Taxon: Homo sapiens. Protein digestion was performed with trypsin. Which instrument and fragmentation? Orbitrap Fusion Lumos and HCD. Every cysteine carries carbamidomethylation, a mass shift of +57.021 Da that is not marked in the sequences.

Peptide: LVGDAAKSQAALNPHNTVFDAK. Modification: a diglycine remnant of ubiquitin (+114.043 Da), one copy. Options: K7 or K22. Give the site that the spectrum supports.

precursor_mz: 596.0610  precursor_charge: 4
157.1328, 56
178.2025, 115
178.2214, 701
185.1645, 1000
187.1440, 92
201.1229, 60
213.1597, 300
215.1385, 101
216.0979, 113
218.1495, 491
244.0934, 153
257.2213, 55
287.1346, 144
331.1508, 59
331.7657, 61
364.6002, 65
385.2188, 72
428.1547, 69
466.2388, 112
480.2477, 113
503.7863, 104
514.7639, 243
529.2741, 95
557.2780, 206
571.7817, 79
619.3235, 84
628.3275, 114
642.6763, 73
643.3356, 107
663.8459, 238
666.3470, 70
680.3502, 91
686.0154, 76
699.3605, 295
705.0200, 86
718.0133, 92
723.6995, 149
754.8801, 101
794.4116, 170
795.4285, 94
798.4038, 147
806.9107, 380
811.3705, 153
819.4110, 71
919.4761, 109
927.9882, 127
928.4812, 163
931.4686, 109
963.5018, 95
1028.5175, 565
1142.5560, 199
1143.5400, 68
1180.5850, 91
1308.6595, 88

A fit to y2 at 218.1495, y15++ at 806.9107 and y9 at 1028.5175 is obtained with K7 and not with K22. site: K7 | peptide: LVGDAAK[+114.0429]SQAALNPHNTVFDAK.

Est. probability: 99%
Identified fragments:
a2	185.16
y2-NH3	201.12
b2	213.16
SQ internal	216.10
y2	218.15
GDA internal	244.09
SQA internal	287.13
b7++	385.22
y8++	466.24
y4	480.25
y9++	514.76
AK[+114.0429]SQ internal	529.27
y10++	571.78
y11-H2O++	619.32
y11++	628.33
y17+++	642.68
y12++	663.85
y18+++	666.35
y6	680.35
y13++	699.36
y20+++	723.70
y14-NH3++	754.88
y7	794.41
y15-NH3++	798.40
y15++	806.91
y16-NH3++	919.48
y16++	927.99
y8	931.47
y17++	963.50
y9	1028.52
y10	1142.56
y12-H2O	1308.66